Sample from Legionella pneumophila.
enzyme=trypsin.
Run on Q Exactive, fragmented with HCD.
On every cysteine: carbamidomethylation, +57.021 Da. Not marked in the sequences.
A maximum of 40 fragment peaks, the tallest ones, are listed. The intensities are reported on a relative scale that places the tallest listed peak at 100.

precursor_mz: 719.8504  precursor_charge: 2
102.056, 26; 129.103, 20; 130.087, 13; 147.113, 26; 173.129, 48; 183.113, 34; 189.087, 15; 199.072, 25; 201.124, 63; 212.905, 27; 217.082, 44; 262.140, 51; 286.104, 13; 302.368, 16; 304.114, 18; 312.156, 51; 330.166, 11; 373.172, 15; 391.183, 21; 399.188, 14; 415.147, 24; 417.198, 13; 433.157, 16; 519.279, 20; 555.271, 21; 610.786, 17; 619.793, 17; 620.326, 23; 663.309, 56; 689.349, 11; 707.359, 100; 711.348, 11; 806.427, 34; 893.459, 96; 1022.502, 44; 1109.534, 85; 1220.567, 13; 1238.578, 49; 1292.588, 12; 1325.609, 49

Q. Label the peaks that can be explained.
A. 147.11 -> y(1) +K, 262.14 -> y(2) +D, 391.18 -> y(3) +E, 519.28 -> y(4) +K, 620.33 -> y(5) +T, 707.36 -> y(6) +S, 806.43 -> y(7) +V, 893.46 -> y(8) +S, 1022.50 -> y(9) +E, 1109.53 -> y(10) +S, 555.27 -> y(10)²⁺, 1238.58 -> y(11) +E, 619.79 -> y(11)²⁺, 1325.61 -> y(12) +S, 663.31 -> y(12)²⁺, 201.12 -> b(2) +IS, 330.17 -> b(3) +E, 417.20 -> b(4) +S, 1292.59 -> b(12), 129.10 -> y(1)-H2O, 130.09 -> y(1)-NH3, 373.17 -> y(3)-H2O, 689.35 -> y(6)-H2O, 1220.57 -> y(11)-H2O, 610.79 -> y(11)-H2O²⁺, 183.11 -> b(2)-H2O, 312.16 -> b(3)-H2O, 399.19 -> b(4)-H2O, 173.13 -> a(2), 189.09 -> internal-ST, 199.07 -> internal-SE-H2O, 217.08 -> internal-SE, 286.10 -> internal-SES-H2O, 304.11 -> internal-SES, 433.16 -> internal-SESE, 102.06 -> Imm-E

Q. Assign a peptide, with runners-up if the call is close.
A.
1. ISESESVSTKEDK, 0.99

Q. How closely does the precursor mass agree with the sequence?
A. The error is +1.9 ppm, given a calculated m/z of 719.8490.

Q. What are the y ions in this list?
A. y1, y2, y3, y4, y5, y6, y7, y8, y9, y10, y11 and y12.

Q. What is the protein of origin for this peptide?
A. Dihydrolipoyllysine-residue succinyltransferase component of 2-oxoglutarate dehydrogenase complex (sucB, A0A378K3C7), residues 101 to 113.